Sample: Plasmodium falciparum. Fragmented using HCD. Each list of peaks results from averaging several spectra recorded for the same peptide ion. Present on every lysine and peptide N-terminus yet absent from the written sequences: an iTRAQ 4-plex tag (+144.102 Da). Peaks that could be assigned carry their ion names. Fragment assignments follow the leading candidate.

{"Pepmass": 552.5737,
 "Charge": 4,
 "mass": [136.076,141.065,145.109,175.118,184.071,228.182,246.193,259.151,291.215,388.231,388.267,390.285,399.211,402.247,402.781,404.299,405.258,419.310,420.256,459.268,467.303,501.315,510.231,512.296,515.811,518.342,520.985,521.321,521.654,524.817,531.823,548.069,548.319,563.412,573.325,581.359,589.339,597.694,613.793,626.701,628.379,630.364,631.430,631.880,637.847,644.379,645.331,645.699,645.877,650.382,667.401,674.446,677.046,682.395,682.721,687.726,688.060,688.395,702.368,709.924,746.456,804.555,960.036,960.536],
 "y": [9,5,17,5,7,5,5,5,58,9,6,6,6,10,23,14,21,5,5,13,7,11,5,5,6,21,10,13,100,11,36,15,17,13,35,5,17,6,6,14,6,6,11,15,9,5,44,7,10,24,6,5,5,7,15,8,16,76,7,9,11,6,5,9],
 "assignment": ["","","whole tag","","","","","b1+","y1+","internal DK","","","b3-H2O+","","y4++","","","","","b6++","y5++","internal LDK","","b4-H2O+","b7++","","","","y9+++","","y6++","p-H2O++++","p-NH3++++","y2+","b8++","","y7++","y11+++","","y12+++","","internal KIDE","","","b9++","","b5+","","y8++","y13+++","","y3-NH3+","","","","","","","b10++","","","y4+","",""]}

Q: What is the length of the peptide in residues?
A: It contains 14 residues.

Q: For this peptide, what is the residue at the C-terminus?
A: Lysine, K.

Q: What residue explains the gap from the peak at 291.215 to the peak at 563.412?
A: They sit 272.197 apart, and that matches lysine (K) with an iTRAQ 4-plex tag (residue mass 272.197).

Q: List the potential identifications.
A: NASLDKIDEELQKK [high]

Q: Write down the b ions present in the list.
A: b1, b5, b6, b7, b8, b9 and b10.

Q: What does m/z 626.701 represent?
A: The signal at m/z 626.701 is annotated y12+++: the last 12 residues (SLDKIDEELQKK), charge 3+.

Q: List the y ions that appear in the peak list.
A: y1, y2, y4, y5, y6, y7, y8, y9, y11, y12 and y13.